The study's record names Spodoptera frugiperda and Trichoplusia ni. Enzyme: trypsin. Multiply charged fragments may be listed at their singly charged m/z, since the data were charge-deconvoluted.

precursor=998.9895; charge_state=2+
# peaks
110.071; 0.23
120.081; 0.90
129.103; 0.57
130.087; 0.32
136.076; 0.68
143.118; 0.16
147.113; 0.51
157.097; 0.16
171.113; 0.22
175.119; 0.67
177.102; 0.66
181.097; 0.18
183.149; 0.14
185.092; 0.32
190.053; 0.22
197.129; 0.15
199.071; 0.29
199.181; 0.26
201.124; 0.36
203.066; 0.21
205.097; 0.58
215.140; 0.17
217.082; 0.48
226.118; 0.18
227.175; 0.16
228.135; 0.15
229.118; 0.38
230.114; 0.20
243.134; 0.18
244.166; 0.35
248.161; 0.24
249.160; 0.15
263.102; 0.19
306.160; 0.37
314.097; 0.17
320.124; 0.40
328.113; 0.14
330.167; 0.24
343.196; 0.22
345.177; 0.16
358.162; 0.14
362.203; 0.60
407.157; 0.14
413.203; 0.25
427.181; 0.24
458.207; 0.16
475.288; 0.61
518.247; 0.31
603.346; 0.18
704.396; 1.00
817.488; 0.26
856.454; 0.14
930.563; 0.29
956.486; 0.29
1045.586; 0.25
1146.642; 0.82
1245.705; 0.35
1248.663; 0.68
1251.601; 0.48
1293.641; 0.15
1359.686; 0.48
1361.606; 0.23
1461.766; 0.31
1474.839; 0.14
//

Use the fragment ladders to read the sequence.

The neutral mass calculated from the precursor m/z 998.9895 and charge 2+ is 1995.964 Da.

y-ion ladder, read starting at the C-terminus, from H2O plus a proton (19.018):
y1 147.113: +128.095 = K
y2 248.161: +101.048 = T
y3 362.203: +114.042 = N
y4 475.288: +113.085 = L/I
y5 603.346: +128.058 = Q
y6 704.396: +101.050 = T
y7 817.488: +113.092 = L/I
y8 930.563: +113.075 = L/I
y9 1045.586: +115.023 = D
y10 1146.642: +101.056 = T
y11 1245.705: +99.063 = V
y13 1461.766: +216.061 = perhaps D + T, or E + S (order unknown)
Last y ion to MH+: 535.21 = unidentified residues

From the N-terminus, the b series, with one proton (1.007) as its origin:
b2 205.097: +204.090 = perhaps F + G (order unknown)
b3 320.124: +115.027 = D
b4 407.157: +87.033 = S

From b 407.157, y 1461.766 and the neutral mass: 129.06 = E

That gives {204.090}DSE{216.061}VTDLLTQLNTK; these steps do not settle the rest. Read L as L or I.

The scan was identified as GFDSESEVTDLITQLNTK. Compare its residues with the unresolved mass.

204.090: GF, 204.090 by calculation
216.061: SE, 216.075 by calculation
Total: 1995.964 Da calculated, 1995.964 Da from the precursor.

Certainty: firm
Peak annotations: 120.081 Imm-F, 129.103 y1-18, 130.087 y1-17, 147.113 y1, 177.102 a2, 197.129 internal-IT-18, 199.071 internal-SE-18, 199.181 internal-LI-28, 201.124 internal-VT, 203.066 internal-DS, 205.097 b2, 215.140 internal-IT, 217.082 internal-SE, 227.175 internal-LI, 228.135 internal-LN, 229.118 internal-EV, 230.114 internal-TQ, 248.161 y2, 263.102 internal-FD, 320.124 b3, 330.167 internal-EVT, 343.196 internal-ITQ, 345.177 y3-17, 362.203 y3, 407.157 b4, 475.288 y4, 603.346 y5, 704.396 y6, 817.488 y7, 930.563 y8, 1045.586 y9, 1146.642 y10, 1245.705 y11, 1461.766 y13